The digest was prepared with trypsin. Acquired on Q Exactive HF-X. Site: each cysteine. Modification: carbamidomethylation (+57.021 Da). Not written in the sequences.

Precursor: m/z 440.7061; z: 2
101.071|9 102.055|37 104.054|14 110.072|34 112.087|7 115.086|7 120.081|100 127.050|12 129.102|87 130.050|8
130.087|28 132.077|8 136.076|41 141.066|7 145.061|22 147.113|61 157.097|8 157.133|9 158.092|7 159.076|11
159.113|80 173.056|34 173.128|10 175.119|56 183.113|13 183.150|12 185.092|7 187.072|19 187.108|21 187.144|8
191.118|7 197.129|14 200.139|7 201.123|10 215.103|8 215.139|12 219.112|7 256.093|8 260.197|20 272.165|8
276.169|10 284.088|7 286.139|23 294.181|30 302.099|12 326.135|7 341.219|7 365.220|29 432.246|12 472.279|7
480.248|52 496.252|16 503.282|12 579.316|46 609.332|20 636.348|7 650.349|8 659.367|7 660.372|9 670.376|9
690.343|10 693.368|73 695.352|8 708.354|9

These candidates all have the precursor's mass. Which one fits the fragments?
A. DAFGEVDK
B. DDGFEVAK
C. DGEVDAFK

Choice C (DGEVDAFK).

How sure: firm, 99%
Fragment assignments: 102.055 [imm. E]; 120.081 [imm. F]; 129.102 [y1-H2O]; 130.087 [y1-NH3]; 145.061 [a2]; 147.113 [y1]; 173.056 [b2]; 276.169 [y2-H2O]; 284.088 [b3-H2O]; 286.139 [internal GEV]; 294.181 [y2]; 302.099 [b3]; 365.220 [y3]; 480.248 [y4]; 579.316 [y5]; 690.343 [y6-H2O]; 708.354 [y6]